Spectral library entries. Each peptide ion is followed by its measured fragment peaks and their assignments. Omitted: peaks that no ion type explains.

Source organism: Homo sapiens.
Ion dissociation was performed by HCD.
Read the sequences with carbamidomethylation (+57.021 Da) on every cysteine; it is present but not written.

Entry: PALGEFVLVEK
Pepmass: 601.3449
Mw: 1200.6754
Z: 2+
mass: [120.0812, 129.1022, 130.0864, 141.1020, 147.1133, 169.0969, 242.1519, 258.1441, 276.1530, 282.1810, 300.1547, 334.1402, 375.2244, 488.3050, 714.3809, 734.4454, 920.5063, 1033.5916, 1104.6239]
abundance: [58, 77, 64, 838, 62, 999, 39, 246, 73, 121, 59, 82, 74, 198, 88, 233, 288, 462, 202]
label: ["immonium F", "y1-H2O", "y1-NH3", "a2", "y1", "b2", "int(ALG)", "y2-H2O", "y2", "b3", "int(LGE)", "int(GEF)", "y3", "y4", "b7", "y6", "y8", "y9", "y10"]
Match confidence: confident, 99%

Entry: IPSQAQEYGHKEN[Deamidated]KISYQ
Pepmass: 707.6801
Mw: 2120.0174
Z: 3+
mass: [101.0713, 110.0714, 130.0497, 136.0753, 147.0760, 183.1488, 211.1435, 295.1403, 310.1393, 313.1496, 384.1875, 669.9838, 684.3322, 748.8577, 749.3583, 806.3868, 812.8826, 848.4005, 882.4191, 903.9190, 912.4281, 947.4376, 955.9453, 1004.4722, 1010.5163]
abundance: [197, 563, 237, 138, 642, 264, 174, 118, 229, 123, 91, 999, 87, 245, 334, 134, 92, 268, 128, 150, 148, 132, 512, 288, 102]
label: ["immonium Q", "immonium H", "y1-NH3", "immonium Y", "y1", "a2", "b2", "int(PSQ-H2O)", "y2", "int(PSQ)", "int(PSQA)", "y17^3", "y11^2", "y12^2", "y12^2 13C", "b14^2", "y13^2", "y14^2", "y7", "y15-NH3^2", "y15^2", "y16-NH3^2", "y16^2", "y17^2", "y8"]
Match confidence: confident, 99%

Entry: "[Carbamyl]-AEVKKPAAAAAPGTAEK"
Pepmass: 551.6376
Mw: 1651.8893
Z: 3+
mass: [102.0552, 115.0504, 129.1023, 130.0864, 147.1128, 214.1185, 238.1184, 240.1340, 244.0927, 256.1291, 258.1444, 276.1547, 301.6608, 311.1717, 327.1658, 343.1617, 347.1923, 448.2424, 456.2086, 505.2614, 584.3044, 602.3142, 673.3515, 744.3882, 815.4271, 1054.5518]
abundance: [260, 477, 999, 142, 224, 47, 87, 113, 270, 96, 81, 57, 252, 70, 105, 49, 83, 57, 133, 134, 98, 765, 174, 116, 67, 71]
label: ["immonium E", "b1", "y1-H2O", "y1-NH3", "y1", "int(AAA)", "int(PGT-H2O)", "int(PAA)", "b2", "int(PGT)", "y2-H2O", "y2", "y6^2", "int(PAAA)", "int(APGT)", "b3", "y3", "y4", "int(PGTAE)", "y5", "y6-H2O", "y6", "y7", "y8", "y9", "y12"]
Match confidence: confident, 99%